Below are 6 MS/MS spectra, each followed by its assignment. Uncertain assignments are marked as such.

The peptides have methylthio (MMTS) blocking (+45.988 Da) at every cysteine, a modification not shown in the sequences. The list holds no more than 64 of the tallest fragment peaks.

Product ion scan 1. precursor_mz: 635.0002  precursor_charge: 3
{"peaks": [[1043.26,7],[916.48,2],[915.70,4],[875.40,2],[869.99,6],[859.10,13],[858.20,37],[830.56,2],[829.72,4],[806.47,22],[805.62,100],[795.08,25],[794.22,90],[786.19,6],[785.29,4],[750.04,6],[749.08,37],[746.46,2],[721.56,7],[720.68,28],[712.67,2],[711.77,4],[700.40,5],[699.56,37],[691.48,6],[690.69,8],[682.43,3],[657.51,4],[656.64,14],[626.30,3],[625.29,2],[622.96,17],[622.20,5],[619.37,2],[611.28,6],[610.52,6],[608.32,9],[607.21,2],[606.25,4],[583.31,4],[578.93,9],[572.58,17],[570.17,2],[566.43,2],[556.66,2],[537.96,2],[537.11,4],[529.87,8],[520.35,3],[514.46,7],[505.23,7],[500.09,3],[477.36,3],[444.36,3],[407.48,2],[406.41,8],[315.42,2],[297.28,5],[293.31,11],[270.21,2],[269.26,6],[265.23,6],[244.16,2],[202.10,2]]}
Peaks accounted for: 265.23 -> a2 | 293.31 -> b2 | 406.41 -> b3 or y3-NH3 | 514.46 -> y9^2 | 520.35 -> y4 | 578.93 -> y10^2 | 699.56 -> y12^2 | 746.46 -> b6 | 749.08 -> y13^2 | 805.62 -> y14^2 | 869.99 -> y15^2
What it could be:
  YELVQIEGAIHEPTFR with an M+1 precursor - near certain, 99%
Monoisotopic mass: 1900.9683 Da | Backbone bonds with an ion: 7 of 15

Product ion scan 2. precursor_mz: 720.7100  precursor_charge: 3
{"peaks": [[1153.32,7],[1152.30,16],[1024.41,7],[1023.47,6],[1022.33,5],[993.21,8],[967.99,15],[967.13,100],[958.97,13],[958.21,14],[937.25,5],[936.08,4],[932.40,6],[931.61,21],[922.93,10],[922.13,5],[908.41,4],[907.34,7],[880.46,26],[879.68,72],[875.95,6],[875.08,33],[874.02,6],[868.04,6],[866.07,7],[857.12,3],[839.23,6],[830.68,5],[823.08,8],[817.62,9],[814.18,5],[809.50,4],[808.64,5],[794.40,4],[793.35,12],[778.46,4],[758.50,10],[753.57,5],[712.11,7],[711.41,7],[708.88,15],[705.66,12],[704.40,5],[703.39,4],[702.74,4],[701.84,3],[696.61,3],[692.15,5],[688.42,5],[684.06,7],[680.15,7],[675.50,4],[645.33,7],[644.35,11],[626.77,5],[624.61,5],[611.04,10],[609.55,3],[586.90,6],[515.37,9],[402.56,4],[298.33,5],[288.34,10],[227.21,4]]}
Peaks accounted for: 227.21 -> b2 | 288.34 -> y2 | 298.33 -> b3 | 515.37 -> y4 | 644.35 -> y5 | 684.06 -> b12^2 | 753.57 -> y12^2 | 758.50 -> b13^2 | 793.35 -> y6 | 794.40 -> y6+i | 817.62 -> y13^2 | 823.08 -> b14^2 | 875.08 -> y14^2 | 879.68 -> b15^2 | 907.34 -> y7 | 908.41 -> y7+i | 922.93 -> y15-NH3^2 or y15-H2O^2 | 931.61 -> y15^2 | 958.21 -> y16-H2O^2 | 967.13 -> y16^2 | 993.21 -> b17^2 | 1022.33 -> y8 | 1023.47 -> y17^2
What it could be:
  LLALDQKLELDNCELNIR with an M+1 precursor - near certain, 99%
Monoisotopic mass: 2158.1126 Da | Backbone bonds with an ion: 14 of 17

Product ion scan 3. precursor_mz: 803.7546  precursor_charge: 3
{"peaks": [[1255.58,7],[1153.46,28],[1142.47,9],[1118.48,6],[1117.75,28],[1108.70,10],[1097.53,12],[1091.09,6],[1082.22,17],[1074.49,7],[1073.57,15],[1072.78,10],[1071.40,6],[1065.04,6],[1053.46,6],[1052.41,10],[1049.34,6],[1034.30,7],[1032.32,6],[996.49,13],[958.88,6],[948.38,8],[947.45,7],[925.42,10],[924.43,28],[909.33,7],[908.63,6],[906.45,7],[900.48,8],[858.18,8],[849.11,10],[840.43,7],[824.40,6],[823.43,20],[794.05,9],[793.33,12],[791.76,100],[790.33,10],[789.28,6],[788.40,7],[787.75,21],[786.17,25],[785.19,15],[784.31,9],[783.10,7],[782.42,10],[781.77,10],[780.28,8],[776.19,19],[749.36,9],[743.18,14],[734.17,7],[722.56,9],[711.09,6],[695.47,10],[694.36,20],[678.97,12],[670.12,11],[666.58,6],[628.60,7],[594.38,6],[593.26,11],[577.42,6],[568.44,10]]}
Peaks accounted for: 593.26 -> y5 | 678.97 -> b13^2 | 694.36 -> y6 | 695.47 -> y6+i | 743.18 -> b14^2 | 790.33 -> b7 | 793.33 -> b15^2 | 823.43 -> y7 | 824.40 -> y7+i | 849.11 -> b16-H2O^2 | 906.45 -> y8-H2O | 908.63 -> b17^2 | 924.43 -> y8 | 925.42 -> y8+i | 1052.41 -> y9 | 1071.40 -> b10 | 1082.22 -> b20^2 | 1108.70 -> b21-H2O^2 | 1117.75 -> b21^2 | 1153.46 -> y10 | 1255.58 -> b12
What it could be:
  FNADTLKPLAALTQTETM[Oxidation]TVAR with an M+1 precursor - near certain, 99%
Monoisotopic mass: 2407.2417 Da | Backbone bonds with an ion: 10 of 21

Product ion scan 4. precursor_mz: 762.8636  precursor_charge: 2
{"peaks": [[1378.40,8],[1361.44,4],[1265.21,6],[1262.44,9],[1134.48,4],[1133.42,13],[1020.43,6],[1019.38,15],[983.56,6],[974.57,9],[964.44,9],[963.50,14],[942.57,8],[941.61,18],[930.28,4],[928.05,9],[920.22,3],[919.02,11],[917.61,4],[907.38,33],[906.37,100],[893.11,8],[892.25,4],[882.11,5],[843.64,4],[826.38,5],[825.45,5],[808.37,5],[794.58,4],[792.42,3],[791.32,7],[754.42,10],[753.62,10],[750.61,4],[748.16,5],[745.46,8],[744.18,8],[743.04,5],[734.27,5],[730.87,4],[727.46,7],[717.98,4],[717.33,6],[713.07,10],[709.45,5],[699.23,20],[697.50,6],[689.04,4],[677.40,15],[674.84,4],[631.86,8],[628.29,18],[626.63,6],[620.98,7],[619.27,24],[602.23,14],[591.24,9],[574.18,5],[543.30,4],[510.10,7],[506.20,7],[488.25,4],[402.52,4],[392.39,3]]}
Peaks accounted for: 506.20 -> b4 | 510.10 -> y9^2 | 591.24 -> a5 | 602.23 -> b5-NH3 | 619.27 -> b5 | 631.86 -> y11^2 | 677.40 -> y6 | 734.27 -> b6 | 753.62 -> prec-H2O^2 | 791.32 -> y7 | 792.42 -> y7+i | 906.37 -> y8 | 907.38 -> y8+i | 1019.38 -> y9 | 1020.43 -> y9+i | 1133.42 -> y10 | 1134.48 -> y10+i | 1262.44 -> y11 | 1265.21 -> b11 | 1361.44 -> b12-NH3 | 1378.40 -> b12
What it could be:
  MMENIN[Deamidated]NFQAAIK - very likely, 95%
Monoisotopic mass: 1523.7112 Da | Backbone bonds with an ion: 8 of 12

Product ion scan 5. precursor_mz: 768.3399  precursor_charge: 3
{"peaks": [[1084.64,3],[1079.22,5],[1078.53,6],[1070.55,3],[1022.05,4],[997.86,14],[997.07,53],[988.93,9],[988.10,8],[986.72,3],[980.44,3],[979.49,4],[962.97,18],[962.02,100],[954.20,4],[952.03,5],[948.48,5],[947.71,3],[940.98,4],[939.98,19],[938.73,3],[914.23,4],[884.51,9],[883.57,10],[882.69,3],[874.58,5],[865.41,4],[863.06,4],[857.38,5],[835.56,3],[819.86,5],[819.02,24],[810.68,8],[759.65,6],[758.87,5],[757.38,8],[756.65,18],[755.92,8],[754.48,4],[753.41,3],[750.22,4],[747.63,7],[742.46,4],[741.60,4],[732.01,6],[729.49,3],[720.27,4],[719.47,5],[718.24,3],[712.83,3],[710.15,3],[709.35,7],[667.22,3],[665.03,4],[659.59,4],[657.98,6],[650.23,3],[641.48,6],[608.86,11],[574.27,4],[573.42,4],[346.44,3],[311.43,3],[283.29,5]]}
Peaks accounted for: 608.86 -> y11^2 | 641.48 -> b11^2 | 667.22 -> b5 | 732.01 -> y13^2 | 810.68 -> y15-NH3^2 | 819.02 -> y15^2 | 865.41 -> b15^2 | 939.98 -> y17^2 | 979.49 -> b17^2 | 997.07 -> y18^2 | 1078.53 -> y19^2
What it could be:
  FYNNQSSFVHGGMEMLN[Deamidated]GNR - very likely, 90%
Monoisotopic mass: 2301.9895 Da | Backbone bonds with an ion: 9 of 19

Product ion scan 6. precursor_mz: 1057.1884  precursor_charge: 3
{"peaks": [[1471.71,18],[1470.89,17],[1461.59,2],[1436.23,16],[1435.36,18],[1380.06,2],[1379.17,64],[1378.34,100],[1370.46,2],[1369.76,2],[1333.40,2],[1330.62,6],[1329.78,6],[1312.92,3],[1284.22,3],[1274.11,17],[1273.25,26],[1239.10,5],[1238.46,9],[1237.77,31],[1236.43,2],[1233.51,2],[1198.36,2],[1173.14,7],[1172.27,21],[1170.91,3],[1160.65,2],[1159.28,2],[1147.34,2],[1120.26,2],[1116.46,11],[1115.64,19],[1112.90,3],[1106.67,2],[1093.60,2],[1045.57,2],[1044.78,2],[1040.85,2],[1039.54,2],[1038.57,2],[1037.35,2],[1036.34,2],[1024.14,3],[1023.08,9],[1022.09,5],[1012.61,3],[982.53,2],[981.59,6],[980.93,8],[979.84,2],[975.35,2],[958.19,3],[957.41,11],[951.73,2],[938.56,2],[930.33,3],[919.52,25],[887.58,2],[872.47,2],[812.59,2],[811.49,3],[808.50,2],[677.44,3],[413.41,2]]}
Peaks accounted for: 677.44 -> b7-NH3 | 811.49 -> y7 | 812.59 -> y7+i | 872.47 -> y15^2 | 919.52 -> y25^3 | 938.56 -> b9 | 957.41 -> y26^3 | 1023.08 -> y18^2 | 1115.64 -> y20^2 | 1172.27 -> y21^2 | 1237.77 -> y22^2 | 1273.25 -> y23^2 | 1329.78 -> y24^2 | 1378.34 -> y25^2 | 1435.36 -> y26^2 | 1470.89 -> y27^2
What it could be:
  NIANPIAMLNASVDMLEHLGHDSHAEVIR with an M+2 precursor - likely, 75%
  N[Deamidated]IANPIAMLNASVDMLEHLGHDSHAEVIR with an M+1 precursor - long shot, 20%
The 1 Da shift has two readings: isotope or deamidation.

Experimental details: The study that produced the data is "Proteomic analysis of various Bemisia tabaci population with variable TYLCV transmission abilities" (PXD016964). The sample is from Bemisia tabaci. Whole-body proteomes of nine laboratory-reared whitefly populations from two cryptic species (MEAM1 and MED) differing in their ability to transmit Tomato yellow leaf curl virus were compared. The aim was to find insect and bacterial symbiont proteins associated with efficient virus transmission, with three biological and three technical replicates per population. Recorded for this sample: material: whole adult insects; medium: cotton seedlings. The protein sample was treated with trypsin for digestion. Instrument for these spectra: LTQ Orbitrap Velos. Fragment masses are of low resolution, good to about 0.5 m/z.